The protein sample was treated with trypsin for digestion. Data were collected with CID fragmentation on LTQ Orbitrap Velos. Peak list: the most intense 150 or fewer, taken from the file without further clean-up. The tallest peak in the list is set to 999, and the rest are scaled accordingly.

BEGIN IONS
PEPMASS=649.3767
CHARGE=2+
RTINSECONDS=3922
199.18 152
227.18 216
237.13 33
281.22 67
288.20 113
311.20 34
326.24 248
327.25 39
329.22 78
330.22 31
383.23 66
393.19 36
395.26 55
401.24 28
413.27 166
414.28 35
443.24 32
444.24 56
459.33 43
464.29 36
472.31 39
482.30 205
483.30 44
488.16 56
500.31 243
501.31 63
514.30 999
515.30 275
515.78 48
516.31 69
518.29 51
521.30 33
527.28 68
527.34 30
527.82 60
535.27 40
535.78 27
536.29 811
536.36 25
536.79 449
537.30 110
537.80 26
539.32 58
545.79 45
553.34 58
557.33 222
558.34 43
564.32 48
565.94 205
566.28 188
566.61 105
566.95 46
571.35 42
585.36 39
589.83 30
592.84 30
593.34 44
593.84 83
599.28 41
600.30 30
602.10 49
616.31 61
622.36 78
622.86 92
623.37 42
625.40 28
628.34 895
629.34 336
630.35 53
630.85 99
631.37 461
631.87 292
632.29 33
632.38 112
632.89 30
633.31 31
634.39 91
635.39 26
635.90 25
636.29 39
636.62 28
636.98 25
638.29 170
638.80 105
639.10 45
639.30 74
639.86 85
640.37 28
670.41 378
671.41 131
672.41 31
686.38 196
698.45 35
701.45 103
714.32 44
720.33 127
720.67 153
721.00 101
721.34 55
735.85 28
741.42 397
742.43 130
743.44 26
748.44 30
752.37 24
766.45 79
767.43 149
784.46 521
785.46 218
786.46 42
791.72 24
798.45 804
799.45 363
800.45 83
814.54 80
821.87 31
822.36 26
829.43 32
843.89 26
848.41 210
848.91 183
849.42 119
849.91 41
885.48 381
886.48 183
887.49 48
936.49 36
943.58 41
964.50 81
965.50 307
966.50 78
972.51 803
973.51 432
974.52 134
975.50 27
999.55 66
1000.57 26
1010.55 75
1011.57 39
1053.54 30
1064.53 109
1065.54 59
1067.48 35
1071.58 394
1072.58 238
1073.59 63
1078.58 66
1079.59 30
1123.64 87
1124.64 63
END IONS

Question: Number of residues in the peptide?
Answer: It has 12 residues.

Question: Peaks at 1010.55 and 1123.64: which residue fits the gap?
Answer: The distance between the peaks is 113.09, which fits the residue mass of leucine or isoleucine (L/I), 113.08.

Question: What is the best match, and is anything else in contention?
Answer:
#1 LLVSSGINPELR, probability 0.99

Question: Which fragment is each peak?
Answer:
mz,ion
514.30,y4
628.34,y5
536.29,y10^2
798.45,y7
972.51,y9
784.46,b8
536.79,y10^2+i
973.51,y9+i
741.42,y6
1071.58,y10
885.48,y8
670.41,b7
799.45,y7+i
629.34,y5+i
515.30,y4+i
326.24,b3
500.31,b5
1072.58,y10+i
557.33,b6
785.46,b8+i
227.18,b2
482.30,b5-H2O
886.48,y8+i
413.27,b4
199.18,a2
767.43,b8-NH3
974.52,y9+2i
671.41,b7+i
742.43,y6+i
288.20,y2
537.30,y10^2+2i
1123.64,b11
800.45,y7+2i
766.45,b8-H2O
1010.55,b10
516.31,y4+2i
1073.59,y10+2i
501.31,b5+i
1124.64,b11+i
539.32,b6-H2O
395.26,b4-H2O
887.49,y8+2i
483.30,b5-H2O+i
558.34,b6+i
786.46,b8+2i
327.25,b3+i
414.28,b4+i
443.24,y8^2
672.41,b7+2i
592.84,y11^2
640.37,precursor-H2O^2
537.80,y10^2+3i
743.44,y6+2i

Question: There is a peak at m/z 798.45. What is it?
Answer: The peak at m/z 798.45 is the ion y7, which here means the last 7 residues (GINPELR), charge 1+.

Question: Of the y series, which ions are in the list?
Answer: y2, y4, y5, y6, y7, y8, y9, y10 and y11.